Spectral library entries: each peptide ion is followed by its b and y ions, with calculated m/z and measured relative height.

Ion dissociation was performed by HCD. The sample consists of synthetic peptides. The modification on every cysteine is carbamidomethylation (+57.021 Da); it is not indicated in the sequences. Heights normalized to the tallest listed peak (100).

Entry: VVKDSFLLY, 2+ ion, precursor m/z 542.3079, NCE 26
182.081=71 (y1)
199.144=9 (b2)
295.165=48 (y2)
395.229=13 (b7 2+)
442.266=3 (b4)
451.771=6 (b8 2+)
676.366=13 (b6)
789.451=100 (b7)
885.472=37 (y7)
902.535=51 (b8)
984.540=7 (y8)

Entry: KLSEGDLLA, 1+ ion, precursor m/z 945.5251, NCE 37
203.139=9 (y2)
242.186=41 (b2)
329.218=26 (b3)
458.261=16 (b4)
515.282=21 (b5)
630.309=100 (b6)
743.393=31 (b7)
856.477=12 (b8)

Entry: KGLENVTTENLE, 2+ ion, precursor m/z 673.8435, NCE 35
148.060=62 (y1)
186.124=6 (b2)
261.145=60 (y2)
299.208=9 (b3)
371.708=5 (b7 2+)
375.187=4 (y3)
428.250=21 (b4)
542.293=23 (b5)
600.317=18 (b11 2+)
641.362=68 (b6)
742.409=53 (b7)
843.457=40 (b8)
972.500=64 (b9)
1086.543=100 (b10)
1199.627=5 (b11)

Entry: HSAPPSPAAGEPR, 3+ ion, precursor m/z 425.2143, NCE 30
175.119=10 (y1)
197.098=5 (b4 2+)
225.098=21 (b2)
245.624=4 (b5 2+)
265.140=4 (y5 2+)
272.172=80 (y2)
289.140=5 (b6 2+)
296.135=52 (b3)
337.666=2 (b7 2+)
349.185=40 (y7 2+)
373.185=3 (b8 2+)
393.188=37 (b4)
401.214=4 (y3)
458.236=45 (y4)
529.273=100 (y5)
577.273=34 (b6)
600.310=87 (y6)
697.363=55 (y7)
745.363=2 (b8)
784.395=9 (y8)

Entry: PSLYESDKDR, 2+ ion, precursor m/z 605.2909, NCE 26
175.119=46 (y1)
185.092=39 (b2)
290.146=3 (y2)
298.176=39 (b3)
418.241=28 (y3)
456.707=5 (y7 2+)
461.239=13 (b4)
513.249=60 (y8 2+)
533.268=4 (y4)
556.765=77 (y9 2+)
590.282=11 (b5)
620.300=45 (y5)
749.342=72 (y6)
792.341=14 (b7)
912.406=100 (y7)
1025.490=52 (y8)
1035.463=32 (b9)
1112.522=47 (y9)

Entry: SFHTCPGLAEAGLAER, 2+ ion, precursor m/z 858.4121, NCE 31
175.119=8 (y1)
304.162=1 (y2)
372.167=35 (b3)
375.199=3 (y3)
473.214=18 (b4)
488.283=1 (y4)
542.293=3 (y11 2+)
545.304=4 (y5)
614.774=1 (b12 2+)
616.341=12 (y6)
622.309=3 (y12 2+)
633.245=14 (b5)
730.298=1 (b6)
741.362=29 (y14 2+)
745.384=6 (y7)
787.319=1 (b7)
814.896=1 (y15 2+)
816.421=12 (y8)
900.403=3 (b8)
929.505=4 (y9)
971.440=2 (b9)
986.527=10 (y10)
1083.579=100 (y11)
1100.483=2 (b10)
1171.520=1 (b11)
1228.542=1 (b12)
1243.610=46 (y12)
1344.658=45 (y13)
1481.717=2 (y14)
1541.705=1 (b15)